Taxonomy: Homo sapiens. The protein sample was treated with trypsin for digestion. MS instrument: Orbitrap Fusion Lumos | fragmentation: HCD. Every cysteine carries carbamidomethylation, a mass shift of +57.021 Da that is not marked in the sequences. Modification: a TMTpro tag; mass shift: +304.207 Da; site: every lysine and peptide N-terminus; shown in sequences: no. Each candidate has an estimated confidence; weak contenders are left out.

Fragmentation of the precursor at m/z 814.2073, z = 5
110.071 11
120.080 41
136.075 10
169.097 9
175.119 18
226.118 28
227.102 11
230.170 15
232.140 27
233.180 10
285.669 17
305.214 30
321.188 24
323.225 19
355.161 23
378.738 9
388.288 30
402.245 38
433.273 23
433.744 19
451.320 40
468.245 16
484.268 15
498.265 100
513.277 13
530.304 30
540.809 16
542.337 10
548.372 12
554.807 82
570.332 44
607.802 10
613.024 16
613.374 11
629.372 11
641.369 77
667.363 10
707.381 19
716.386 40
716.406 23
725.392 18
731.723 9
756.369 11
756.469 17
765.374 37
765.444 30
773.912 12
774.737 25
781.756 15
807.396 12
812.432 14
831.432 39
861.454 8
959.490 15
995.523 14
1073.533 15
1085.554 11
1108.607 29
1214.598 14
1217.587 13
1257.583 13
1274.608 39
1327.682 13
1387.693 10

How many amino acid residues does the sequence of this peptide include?
33 residues in total.

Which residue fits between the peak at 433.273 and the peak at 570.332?
Between the peaks lies a gap of 137.059, matching histidine (H), for which the residue mass is 137.059.

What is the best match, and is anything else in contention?
GAHAPQELPQAKGS(+79.97)DDELFLGGSNQDSVQGLGR (99%)

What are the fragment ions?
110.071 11 [Imm-H]
120.080 41 [Imm-F]
136.075 10 [none]
169.097 9 [AP internal]
175.119 18 [y1]
226.118 28 [PQ internal]
227.102 11 [none]
230.170 15 [none]
232.140 27 [y2]
233.180 10 [none]
285.669 17 [b3++]
305.214 30 [whole tag]
321.188 24 [b4++]
323.225 19 [none]
355.161 23 [PQE internal]
378.738 9 [none]
388.288 30 [none]
402.245 38 [y4]
433.273 23 [b2]
433.744 19 [b6++]
451.320 40 [none]
468.245 16 [PQEL internal]
484.268 15 [none]
498.265 100 [b7++]
513.277 13 [y5-NH3]
530.304 30 [y5]
540.809 16 [none]
542.337 10 [a3]
548.372 12 [none]
554.807 82 [b8++]
570.332 44 [b3]
607.802 10 [none]
613.024 16 [b12+++]
613.374 11 [a4]
629.372 11 [y6]
641.369 77 [b4]
667.363 10 [b10++]
707.381 19 [none]
716.386 40 [none]
716.406 23 [y7]
725.392 18 [none]
731.723 9 [none]
756.369 11 [none]
756.469 17 [none]
765.374 37 [none]
765.444 30 [none]
773.912 12 [none]
774.737 25 [none]
781.756 15 [none]
807.396 12 [b17+++]
812.432 14 [none]
831.432 39 [y8]
861.454 8 [none]
959.490 15 [y9]
995.523 14 [b7]
1073.533 15 [y10]
1085.554 11 [none]
1108.607 29 [b8]
1214.598 14 [none]
1217.587 13 [y12]
1257.583 13 [y13-NH3]
1274.608 39 [y13]
1327.682 13 [none]
1387.693 10 [y14]

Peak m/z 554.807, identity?
m/z 554.807 is due to b8++, that is, the first 8 residues (GAHAPQEL), charge 2+.

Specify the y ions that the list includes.
y1, y2, y4, y5, y6, y7, y8, y9, y10, y12, y13 and y14.

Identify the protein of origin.
Hypermethylated in cancer 2 protein (HIC2, Q96JB3), residues 184 to 216.

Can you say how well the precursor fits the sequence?
theoretical_mz=814.2081; error=-1.0 ppm.